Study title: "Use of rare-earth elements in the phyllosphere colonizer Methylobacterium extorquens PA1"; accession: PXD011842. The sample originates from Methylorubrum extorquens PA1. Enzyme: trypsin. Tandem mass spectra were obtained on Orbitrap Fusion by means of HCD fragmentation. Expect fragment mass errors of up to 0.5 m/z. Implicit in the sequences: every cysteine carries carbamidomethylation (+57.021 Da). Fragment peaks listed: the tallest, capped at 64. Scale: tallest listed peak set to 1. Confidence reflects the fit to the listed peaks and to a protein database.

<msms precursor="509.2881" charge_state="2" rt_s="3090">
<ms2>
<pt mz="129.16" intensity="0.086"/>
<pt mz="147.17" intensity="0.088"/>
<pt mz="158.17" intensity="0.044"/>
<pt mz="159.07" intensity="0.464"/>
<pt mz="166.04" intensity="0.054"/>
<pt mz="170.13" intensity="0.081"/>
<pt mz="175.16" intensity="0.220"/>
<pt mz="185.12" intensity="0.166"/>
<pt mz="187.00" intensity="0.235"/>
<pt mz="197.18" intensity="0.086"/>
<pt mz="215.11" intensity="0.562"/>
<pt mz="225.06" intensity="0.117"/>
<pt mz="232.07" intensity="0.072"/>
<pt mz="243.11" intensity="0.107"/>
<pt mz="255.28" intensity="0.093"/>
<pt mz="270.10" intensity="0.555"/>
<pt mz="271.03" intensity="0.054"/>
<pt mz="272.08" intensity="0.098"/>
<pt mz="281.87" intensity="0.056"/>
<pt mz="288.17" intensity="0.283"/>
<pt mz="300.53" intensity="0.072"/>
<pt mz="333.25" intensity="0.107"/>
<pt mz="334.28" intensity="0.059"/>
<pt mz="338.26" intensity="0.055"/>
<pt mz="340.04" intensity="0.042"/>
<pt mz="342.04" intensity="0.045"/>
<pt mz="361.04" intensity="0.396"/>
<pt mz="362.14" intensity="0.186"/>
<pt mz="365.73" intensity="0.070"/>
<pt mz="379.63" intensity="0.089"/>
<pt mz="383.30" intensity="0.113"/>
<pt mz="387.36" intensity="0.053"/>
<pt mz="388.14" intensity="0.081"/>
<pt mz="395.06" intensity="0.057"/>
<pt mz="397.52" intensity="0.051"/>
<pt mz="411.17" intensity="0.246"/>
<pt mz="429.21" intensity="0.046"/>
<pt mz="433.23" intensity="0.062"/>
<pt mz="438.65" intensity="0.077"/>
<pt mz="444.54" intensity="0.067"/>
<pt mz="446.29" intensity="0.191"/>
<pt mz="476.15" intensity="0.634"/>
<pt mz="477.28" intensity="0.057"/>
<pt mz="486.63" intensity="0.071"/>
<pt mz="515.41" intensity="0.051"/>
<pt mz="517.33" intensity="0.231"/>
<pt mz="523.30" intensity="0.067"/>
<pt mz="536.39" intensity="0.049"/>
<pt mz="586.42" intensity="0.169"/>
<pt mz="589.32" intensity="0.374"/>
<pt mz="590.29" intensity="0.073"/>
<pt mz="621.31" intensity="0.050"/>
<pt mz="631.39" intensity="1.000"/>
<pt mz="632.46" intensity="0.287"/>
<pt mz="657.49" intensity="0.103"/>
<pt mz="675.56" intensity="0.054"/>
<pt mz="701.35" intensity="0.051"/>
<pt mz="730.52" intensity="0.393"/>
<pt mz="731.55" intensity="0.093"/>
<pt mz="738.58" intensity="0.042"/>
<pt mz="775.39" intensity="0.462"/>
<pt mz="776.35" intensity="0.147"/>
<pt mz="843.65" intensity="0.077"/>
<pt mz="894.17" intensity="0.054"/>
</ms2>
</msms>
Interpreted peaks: {"y2+ +GR": 232.07, "y3+ +T": 333.25, "y4+ +L": 446.29, "y5+ +A": 517.33, "y6+ +N": 631.39, "y7+ +V": 730.52, "y7++": 365.73, "b3+ +SSL": 288.17, "b4+ +V": 387.36, "y1-NH3+": 158.17, "y2-NH3+": 215.11, "y4-NH3+": 429.21, "b3-H2O+": 270.10, "a2+": 147.17, "y1+ or b2+": 175.16, "y6+ iso1": 632.46, "y7+ iso1": 731.55}
Match: SSLVNALTGR [high]
PTMs: none
Formula: C42H76N14O15
Calculated monoisotopic mass: 1016.5615 Da
Precursor mass error: +0.2 ppm
Organism: Methylorubrum extorquens
Stretches of unproven order: S1-L3, G9-R10